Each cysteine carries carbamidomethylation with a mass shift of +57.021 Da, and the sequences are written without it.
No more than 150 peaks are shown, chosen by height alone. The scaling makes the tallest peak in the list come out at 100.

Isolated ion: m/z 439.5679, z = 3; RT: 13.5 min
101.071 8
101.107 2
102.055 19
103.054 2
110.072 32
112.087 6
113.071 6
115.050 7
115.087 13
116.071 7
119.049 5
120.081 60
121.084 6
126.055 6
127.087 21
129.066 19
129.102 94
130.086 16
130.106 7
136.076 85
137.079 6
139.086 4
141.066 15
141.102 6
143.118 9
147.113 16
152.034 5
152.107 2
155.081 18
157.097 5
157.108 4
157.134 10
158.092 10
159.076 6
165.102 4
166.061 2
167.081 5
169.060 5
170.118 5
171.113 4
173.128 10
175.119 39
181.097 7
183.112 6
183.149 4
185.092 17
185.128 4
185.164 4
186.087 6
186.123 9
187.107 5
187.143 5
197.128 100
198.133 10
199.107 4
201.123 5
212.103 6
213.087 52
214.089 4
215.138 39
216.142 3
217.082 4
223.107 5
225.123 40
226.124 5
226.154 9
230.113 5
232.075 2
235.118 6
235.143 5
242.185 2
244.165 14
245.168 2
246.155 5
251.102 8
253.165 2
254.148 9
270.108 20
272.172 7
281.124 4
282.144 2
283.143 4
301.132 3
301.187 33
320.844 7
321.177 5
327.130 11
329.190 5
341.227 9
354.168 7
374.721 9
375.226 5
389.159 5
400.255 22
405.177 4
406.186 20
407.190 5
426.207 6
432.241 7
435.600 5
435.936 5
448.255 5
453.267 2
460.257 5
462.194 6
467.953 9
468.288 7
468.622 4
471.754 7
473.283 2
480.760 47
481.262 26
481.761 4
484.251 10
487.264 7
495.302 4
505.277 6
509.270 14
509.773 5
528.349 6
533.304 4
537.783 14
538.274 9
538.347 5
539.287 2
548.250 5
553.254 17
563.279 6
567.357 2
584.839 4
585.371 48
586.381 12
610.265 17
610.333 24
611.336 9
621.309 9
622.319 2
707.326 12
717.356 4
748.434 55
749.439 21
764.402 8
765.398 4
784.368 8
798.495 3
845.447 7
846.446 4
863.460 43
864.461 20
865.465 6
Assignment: ELGGPDYGKVGPK (0.99)
PTMs: none
Calculated mass: 1315.6772 Da
Backbone bonds with an ion: 11 of 12
From protein: Pre-mRNA-splicing factor ISY1 homolog (ISY1, Q9ULR0)
Residues: 93-105
Peak assignments: 129.10 = y1-H2O | 136.08 = imm Y | 748.43 = y7 | 585.37 = y6 | 480.76 = y9++ | 863.46 = y8 | 225.12 = b2-H2O | 215.14 = a2 | 301.19 = y3 | 481.26 = y9++ 13C | 400.26 = y4 | 749.44 = y7 13C | 270.11 = internal-GPD | 864.46 = y8 13C | 102.06 = a1 | 147.11 = y1 | 130.09 = y1-NH3 | 244.17 = y2 | 537.78 = y11++ | 509.27 = y10++ | 327.13 = internal-GGPD | 254.15 = internal-VGP | 374.72 = y7++ | 226.15 = y2-H2O | 471.75 = y9-H2O++ | 130.11 = y1-H2O 13C | 845.45 = y8-H2O | 865.47 = y8 13C2 | 137.08 = imm Y 13C | 212.10 = internal-GGP | 528.35 = y5 | 448.26 = internal-YGKV | 226.12 = b2-H2O 13C | 375.23 = y7++ 13C | 509.77 = y10++ 13C | 481.76 = y9++ 13C2 | 846.45 = y8-H2O 13C | 216.14 = a2 13C | 282.14 = b3-H2O | 245.17 = y2 13C | 101.11 = imm K

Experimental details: Species: Homo sapiens. Nuclear protein extracts of untreated PBMCs, split into four fractions, digested and analysed by LC-MS/MS on a Q Exactive high-resolution mass spectrometer. Recorded for this sample: material: peripheral blood mononuclear cells; treatment: untreated control; extract: nuclear proteins; method: Q Exactive LC-MS/MS. For digestion, trypsin was used. Which fragmentation method? HCD.